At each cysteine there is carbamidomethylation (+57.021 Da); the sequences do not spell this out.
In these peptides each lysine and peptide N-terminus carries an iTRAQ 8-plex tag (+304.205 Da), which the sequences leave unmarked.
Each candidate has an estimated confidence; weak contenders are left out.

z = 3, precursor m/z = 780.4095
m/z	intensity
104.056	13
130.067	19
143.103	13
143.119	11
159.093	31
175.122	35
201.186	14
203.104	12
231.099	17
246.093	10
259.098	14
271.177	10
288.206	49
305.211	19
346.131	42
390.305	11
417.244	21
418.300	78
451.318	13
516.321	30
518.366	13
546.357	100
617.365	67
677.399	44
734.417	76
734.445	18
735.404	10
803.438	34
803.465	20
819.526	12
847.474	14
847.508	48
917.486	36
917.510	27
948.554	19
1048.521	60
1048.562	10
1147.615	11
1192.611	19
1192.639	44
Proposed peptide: LQMGITEDVMNWTVELR, probability 99%
Modified residues: only the fixed ones
Precursor error: +4.2 ppm
Order not fixed by the main ion series: E7-D8
Marked peaks:
y1: 175.122
y2: 288.206
y3: 417.244
y4: 516.321
y5: 617.365
y6: 803.438
y7: 917.486
y8: 1048.521
y9: 1147.615
b1: 418.300
b2: 546.357
b3: 677.399
b4: 734.417
b5: 847.508
b6: 948.554
b8: 1192.611
y2-NH3: 271.177
a1: 390.305
a2: 518.366
internal TE-CO: 203.104
internal TE: 231.099
internal MN: 246.093
Imm-M: 104.056
Imm-W: 159.093

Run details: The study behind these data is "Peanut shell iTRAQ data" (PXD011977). Source organism: Arachis hypogaea. Conditions of this sample: run type: fraction series; material: shell; extract: high-pH reversed-phase peptide fraction; itraq channels: mixed treatment conditions. Digestion: trypsin. These spectra were measured on TripleTOF 5600.